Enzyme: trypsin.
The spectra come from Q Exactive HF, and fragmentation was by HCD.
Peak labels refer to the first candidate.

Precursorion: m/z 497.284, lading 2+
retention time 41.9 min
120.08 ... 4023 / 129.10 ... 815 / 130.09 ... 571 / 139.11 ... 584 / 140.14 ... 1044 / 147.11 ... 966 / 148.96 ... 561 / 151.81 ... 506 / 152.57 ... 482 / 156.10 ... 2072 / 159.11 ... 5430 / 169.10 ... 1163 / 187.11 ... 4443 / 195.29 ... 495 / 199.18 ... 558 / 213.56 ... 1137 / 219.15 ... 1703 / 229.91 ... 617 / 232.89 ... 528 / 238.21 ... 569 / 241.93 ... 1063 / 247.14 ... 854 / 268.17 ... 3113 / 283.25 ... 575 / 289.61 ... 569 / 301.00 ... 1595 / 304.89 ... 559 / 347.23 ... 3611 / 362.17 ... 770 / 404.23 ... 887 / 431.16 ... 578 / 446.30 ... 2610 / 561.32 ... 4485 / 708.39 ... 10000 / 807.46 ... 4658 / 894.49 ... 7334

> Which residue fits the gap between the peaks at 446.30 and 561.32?
The gap is 115.02, which matches aspartate (D), residue mass 115.03.

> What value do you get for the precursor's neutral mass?
Subtract 1.00728 from the m/z and multiply the result by 2: 992.553 Da.

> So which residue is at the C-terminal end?
Lysine, written K.

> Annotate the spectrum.
imm F = 120.08; y1-18 = 129.10; y1-17 = 130.09; y1 = 147.11; a2 = 159.11; b2-18 = 169.10; b2 = 187.11; VF-28 internal = 219.15; VF internal = 247.14; b3-18 = 268.17; y2 = 347.23; VFD internal = 362.17; y6^2+ = 404.23; y3 = 446.30; y4 = 561.32; y5 = 708.39; y6 = 807.46; y7 = 894.49

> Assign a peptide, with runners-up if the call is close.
{"VSVFDVK(lac)K": 0.90}

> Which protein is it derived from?
3-hydroxyisobutyrate dehydrogenase, mitochondrial (LOC113203337, A0A6J1RZH3, Frankliniella occidentalis), residues 62 to 69; the same sequence is also encoded elsewhere (other genes: 1).